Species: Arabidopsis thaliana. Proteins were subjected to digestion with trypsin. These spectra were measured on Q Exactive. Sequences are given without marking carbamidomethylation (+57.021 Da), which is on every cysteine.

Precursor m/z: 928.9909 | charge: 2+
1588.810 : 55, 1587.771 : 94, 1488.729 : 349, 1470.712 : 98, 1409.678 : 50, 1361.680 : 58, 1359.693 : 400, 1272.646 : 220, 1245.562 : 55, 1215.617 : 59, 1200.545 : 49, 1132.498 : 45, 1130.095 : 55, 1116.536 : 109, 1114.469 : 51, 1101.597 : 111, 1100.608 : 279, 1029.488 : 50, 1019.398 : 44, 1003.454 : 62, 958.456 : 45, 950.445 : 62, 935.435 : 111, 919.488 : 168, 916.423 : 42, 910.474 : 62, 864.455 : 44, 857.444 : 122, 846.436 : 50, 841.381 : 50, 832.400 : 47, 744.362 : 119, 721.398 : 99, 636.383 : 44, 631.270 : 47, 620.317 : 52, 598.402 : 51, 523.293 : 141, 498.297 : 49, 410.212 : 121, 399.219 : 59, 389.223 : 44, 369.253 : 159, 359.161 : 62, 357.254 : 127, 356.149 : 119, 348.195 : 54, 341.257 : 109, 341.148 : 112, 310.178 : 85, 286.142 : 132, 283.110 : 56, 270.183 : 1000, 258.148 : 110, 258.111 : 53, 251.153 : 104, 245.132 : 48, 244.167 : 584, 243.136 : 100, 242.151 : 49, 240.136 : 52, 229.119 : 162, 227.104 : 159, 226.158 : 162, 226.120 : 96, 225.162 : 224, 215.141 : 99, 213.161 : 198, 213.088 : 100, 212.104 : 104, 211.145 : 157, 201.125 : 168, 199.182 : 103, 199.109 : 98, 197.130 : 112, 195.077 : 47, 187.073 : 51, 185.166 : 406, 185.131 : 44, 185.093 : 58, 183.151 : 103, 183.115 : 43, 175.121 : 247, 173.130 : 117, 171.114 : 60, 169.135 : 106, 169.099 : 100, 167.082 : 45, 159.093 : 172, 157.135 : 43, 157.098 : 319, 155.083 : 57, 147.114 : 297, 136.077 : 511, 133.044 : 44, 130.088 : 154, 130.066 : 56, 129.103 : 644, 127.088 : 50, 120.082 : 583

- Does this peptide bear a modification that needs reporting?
  Yes. To report: formylation on S8.

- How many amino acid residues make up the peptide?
  Peptide length = 17 residues.

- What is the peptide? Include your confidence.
  1. GVLVESGS(fo)PEEFQLLPK: high

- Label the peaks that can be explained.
  120.082: imm(F)
129.103: a2
130.088: y1-NH3
147.114: y1
157.098: b2
183.151: LP-CO internal
185.093: S(fo)P-CO internal
185.166: VL-CO internal
195.077: S(fo)P-H2O internal
199.109: PE-CO internal
201.125: VE-CO internal
211.145: LP internal
213.088: S(fo)P internal
213.161: VL internal
226.158: y2-H2O
227.104: PE internal
229.119: VE internal
242.151: QL internal
244.167: y2
270.183: b3
341.257: a4
356.149: PEE internal
357.254: y3
369.253: b4
389.223: FQL internal
498.297: b5
598.402: y5
744.362: PEEFQL internal
1100.608: y9
1215.617: y10
1272.646: y11
1359.693: y12
1470.712: y13-H2O
1488.729: y13